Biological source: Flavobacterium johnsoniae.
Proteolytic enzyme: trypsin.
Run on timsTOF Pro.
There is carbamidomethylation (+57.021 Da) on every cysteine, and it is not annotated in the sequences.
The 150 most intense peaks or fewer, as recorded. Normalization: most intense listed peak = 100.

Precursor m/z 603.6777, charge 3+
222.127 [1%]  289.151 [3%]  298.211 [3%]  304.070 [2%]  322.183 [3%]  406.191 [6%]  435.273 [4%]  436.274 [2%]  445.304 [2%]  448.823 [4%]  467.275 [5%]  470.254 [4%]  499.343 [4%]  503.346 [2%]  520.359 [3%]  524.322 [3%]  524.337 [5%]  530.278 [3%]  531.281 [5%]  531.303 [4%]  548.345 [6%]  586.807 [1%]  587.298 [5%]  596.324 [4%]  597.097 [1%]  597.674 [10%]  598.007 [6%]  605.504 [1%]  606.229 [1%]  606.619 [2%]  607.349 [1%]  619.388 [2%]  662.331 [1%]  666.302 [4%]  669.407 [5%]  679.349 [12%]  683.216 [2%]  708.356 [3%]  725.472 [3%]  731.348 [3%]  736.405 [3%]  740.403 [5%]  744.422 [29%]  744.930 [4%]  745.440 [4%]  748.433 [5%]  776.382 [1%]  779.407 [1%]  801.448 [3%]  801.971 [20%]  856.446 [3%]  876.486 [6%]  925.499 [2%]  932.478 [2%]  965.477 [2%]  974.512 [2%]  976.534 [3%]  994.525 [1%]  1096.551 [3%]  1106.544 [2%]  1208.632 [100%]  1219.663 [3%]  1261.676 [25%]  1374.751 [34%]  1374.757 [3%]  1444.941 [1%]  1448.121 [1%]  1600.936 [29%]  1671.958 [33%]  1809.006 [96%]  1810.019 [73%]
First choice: HALLLAEAGYTQPIRR [high, 99%]
Modifications: none; Chemical formula: C81H133N25O22; Calculated monoisotopic mass: 1808.0057 Da; Bonds covered: 9 of 15; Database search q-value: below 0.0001; From protein: 3-hydroxyacyl-CoA dehydrogenase (BKM63_23045, A0A1J7BM10); Residues: 690-705; Organism: Flavobacterium johnsoniae
Fragment matches: y(5)+ 669.407, y(7)++ 467.275, y(9)++ 531.303, y(11)+ 1261.676, y(12)+ 1374.751, y(13)++ 744.422, y(14)+ 1600.936, y(15)+ 1671.958, b(3)+ 322.183, b(4)+ 435.273, b(5)+ 548.345, b(6)+ 619.388, b(7)+ 748.433, b(9)+ 876.486, y(4)-NH3+ 524.337, y(10)-H2O++ 586.807, y(10)-NH3++ 587.298, b(8)-H2O+ 801.448, a(5)+ 520.359, p-H2O+++ 597.674, p+ 1809.006, internal ALL 298.211, p-H2O+++ M+1 598.007, y(13)++ M+1 744.930, p+ M+1 1810.019